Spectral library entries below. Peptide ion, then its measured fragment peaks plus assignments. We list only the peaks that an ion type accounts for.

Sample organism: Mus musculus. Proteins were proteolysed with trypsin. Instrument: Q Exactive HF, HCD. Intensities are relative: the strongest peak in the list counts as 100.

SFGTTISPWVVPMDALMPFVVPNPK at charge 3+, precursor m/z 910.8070
104.053;8% <imm(M)>
120.080;3% <imm(F)>
201.106;6% <PM-CO internal>
207.112;6% <a2>
212.103;5% <PN internal>
217.133;13% <PF-CO internal>
226.154;4% <y2-H2O>
229.100;6% <PM internal>
235.107;4% <b2>
244.165;24% <y2>
245.128;15% <PF internal>
284.139;6% <PW internal>
344.127;41% <PMD internal>
344.196;16% <PFV internal>
371.171;6% <SPW internal>
383.207;11% <PWV internal>
415.164;35% <PMDA internal>
438.236;5% <y4-NH3>
443.195;5% <VPMD internal>
443.265;9% <PFVV internal>
449.263;31% <y8(2+)>
455.261;78% <y4>
470.240;7% <SPWV internal>
476.212;5% <b5-H2O>
482.278;8% <PWVV internal>
514.783;5% <y9(2+)>
528.249;14% <PMDAL internal>
554.330;16% <y5>
589.298;8% <b6-H2O>
607.309;6% <b6>
653.397;17% <y6>
659.290;8% <PMDALM internal>
676.329;7% <b7-H2O>
694.339;4% <b7>
800.464;11% <y7>
897.518;100% <y8>
1028.558;19% <y9>
1058.528;5% <b10-H2O>
1076.540;7% <b10>
1141.643;5% <y10>
1157.595;12% <b11-H2O>
1175.610;15% <b11>
1327.715;3% <y12>
1555.801;9% <y14>
1589.754;4% <b15>
Conf.: almost certain